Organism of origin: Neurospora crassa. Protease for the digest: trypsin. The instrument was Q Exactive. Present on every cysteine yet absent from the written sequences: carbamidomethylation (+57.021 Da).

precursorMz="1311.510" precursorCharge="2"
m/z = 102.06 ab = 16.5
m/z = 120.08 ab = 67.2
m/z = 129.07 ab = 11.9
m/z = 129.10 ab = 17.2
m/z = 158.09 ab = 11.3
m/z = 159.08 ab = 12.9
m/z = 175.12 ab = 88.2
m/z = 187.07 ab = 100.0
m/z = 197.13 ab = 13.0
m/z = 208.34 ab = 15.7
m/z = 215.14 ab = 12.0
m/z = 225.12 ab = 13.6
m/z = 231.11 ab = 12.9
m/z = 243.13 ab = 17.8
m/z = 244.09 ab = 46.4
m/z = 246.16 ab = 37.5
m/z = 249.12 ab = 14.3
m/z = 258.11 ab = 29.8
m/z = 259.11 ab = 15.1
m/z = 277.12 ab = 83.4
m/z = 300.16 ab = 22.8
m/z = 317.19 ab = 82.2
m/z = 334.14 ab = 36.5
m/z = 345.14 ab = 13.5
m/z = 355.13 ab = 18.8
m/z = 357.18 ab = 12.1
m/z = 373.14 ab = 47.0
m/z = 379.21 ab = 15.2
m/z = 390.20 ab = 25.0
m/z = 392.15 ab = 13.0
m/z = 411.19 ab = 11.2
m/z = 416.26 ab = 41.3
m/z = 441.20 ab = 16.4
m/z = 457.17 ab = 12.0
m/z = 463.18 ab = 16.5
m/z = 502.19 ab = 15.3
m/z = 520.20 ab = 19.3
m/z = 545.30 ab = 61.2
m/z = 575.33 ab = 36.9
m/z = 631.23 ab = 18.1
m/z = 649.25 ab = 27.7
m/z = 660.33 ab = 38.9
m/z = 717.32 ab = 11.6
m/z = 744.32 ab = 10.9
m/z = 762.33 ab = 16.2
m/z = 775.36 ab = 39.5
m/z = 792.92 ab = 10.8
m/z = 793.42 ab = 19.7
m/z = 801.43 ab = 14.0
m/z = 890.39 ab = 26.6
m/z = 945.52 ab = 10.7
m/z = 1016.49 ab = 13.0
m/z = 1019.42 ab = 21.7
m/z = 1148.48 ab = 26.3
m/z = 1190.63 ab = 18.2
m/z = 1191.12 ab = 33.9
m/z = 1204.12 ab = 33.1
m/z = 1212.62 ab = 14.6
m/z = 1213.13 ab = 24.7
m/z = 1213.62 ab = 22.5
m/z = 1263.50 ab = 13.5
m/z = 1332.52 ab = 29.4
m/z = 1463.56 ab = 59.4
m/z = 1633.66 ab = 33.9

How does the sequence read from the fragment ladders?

Neutral mass 2621.005 Da (precursor m/z 1311.510, 2+).

y series read C-terminus first; origin at water plus a proton (19.018):
y1 175.12: +156.10 = R
y2 246.16: +71.04 = A
y3 317.19: +71.03 = A
y4 416.26: +99.07 = V
y5 545.30: +129.04 = E
y6 660.33: +115.03 = D
y7 775.36: +115.03 = D
y8 890.39: +115.03 = D
y9 1019.42: +129.03 = E
y10 1148.48: +129.06 = E
y11 1263.50: +115.02 = D
Subtracting the last y ion from MH+: 1358.51 = an unresolved gap

We read the b series from the N-terminus, starting from a proton (1.007):
b? 187.07: +186.06 = possibly W, or A + D, or E + G (order not shown)
b? 244.09: +57.02 = G
b? 373.14: +129.05 = E
b? 520.20: +147.06 = F
b? 649.25: +129.05 = E
b? 762.33: +113.08 = L/I

The complement of y 1263.50 lies 597.19 from b 762.33: an unresolved gap

Combined: (186.06 Da)GEFEL(597.19 Da)DEEDDDEVAAR. These steps give only the mass of each gap. L stands for leucine or isoleucine, which have the same mass.

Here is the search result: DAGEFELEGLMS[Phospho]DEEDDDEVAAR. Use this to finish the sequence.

Gap 186.06 -> DA (186.064)
Gap 597.19 -> EGLMS[Phospho] (597.187)
Peptide mass: 2621.000 Da (calculated).

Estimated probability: 99%
Labelled peaks: 175.12 = y1, 246.16 = y2, 317.19 = y3, 416.26 = y4, 545.30 = y5, 660.33 = y6, 775.36 = y7, 890.39 = y8, 1019.42 = y9, 1148.48 = y10, 1263.50 = y11, 187.07 = b2, 244.09 = b3, 373.14 = b4, 520.20 = b5, 649.25 = b6, 762.33 = b7, 158.09 = y1-17, 1332.52 = y12-98, 1463.56 = y13-98, 1633.66 = y15-98, 355.13 = b4-18, 502.19 = b5-18, 631.23 = b6-18, 744.32 = b7-18, 159.08 = a2, 345.14 = a4, 129.07 = int(AG), 215.14 = int(EL-28), 225.12 = int(EL-18), 243.13 = int(EL), 249.12 = int(EF-28), 258.11 = int(AGE), 259.11 = int(EF-18), 277.12 = int(EF), 334.14 = int(GEF), 390.20 = int(FEL), 463.18 = int(GEFE), 102.06 = immonium E, 120.08 = immonium F